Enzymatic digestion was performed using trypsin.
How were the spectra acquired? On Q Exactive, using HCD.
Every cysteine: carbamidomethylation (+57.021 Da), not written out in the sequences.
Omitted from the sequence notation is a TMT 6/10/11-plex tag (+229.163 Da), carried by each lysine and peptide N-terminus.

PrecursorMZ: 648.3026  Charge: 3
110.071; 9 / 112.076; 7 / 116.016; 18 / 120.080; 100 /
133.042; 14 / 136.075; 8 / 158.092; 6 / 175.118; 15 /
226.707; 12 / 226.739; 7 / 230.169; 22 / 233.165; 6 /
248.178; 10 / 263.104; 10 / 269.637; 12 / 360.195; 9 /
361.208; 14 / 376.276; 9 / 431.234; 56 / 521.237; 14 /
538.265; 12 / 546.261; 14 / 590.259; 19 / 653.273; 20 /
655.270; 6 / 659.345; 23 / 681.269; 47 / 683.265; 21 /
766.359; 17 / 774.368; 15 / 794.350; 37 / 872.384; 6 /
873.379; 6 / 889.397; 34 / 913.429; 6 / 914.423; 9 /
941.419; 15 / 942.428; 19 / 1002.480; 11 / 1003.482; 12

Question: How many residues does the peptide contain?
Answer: Number of residues: 15.

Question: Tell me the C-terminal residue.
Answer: Arginine, symbol R.

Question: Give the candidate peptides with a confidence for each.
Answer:
1. MCCLFIN[+0.9840]DLDAGAGR (confidence 0.99)

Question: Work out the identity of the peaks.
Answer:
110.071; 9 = n/a / 112.076; 7 = n/a / 116.016; 18 = n/a / 120.080; 100 = immonium F /
133.042; 14 = immonium C(cam) / 136.075; 8 = n/a / 158.092; 6 = y1-NH3 / 175.118; 15 = y1 /
226.707; 12 = n/a / 226.739; 7 = n/a / 230.169; 22 = intact tag / 233.165; 6 = n/a /
248.178; 10 = n/a / 263.104; 10 = n/a / 269.637; 12 = n/a / 360.195; 9 = y4 /
361.208; 14 = b1 / 376.276; 9 = n/a / 431.234; 56 = y5 / 521.237; 14 = b2 /
538.265; 12 = n/a / 546.261; 14 = y6 / 590.259; 19 = n/a / 653.273; 20 = a3 /
655.270; 6 = n/a / 659.345; 23 = y7 / 681.269; 47 = b3 / 683.265; 21 = n/a /
766.359; 17 = a4 / 774.368; 15 = y8 / 794.350; 37 = b4 / 872.384; 6 = n/a /
873.379; 6 = n/a / 889.397; 34 = y9 / 913.429; 6 = a5 / 914.423; 9 = n/a /
941.419; 15 = b5 / 942.428; 19 = n/a / 1002.480; 11 = y10 / 1003.482; 12 = y10 M+1

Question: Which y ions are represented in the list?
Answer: y1, y4, y5, y6, y7, y8, y9 and y10.

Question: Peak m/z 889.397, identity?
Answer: The ion y9 accounts for m/z 889.397: the last 9 residues (NDLDAGAGR), charge 1+.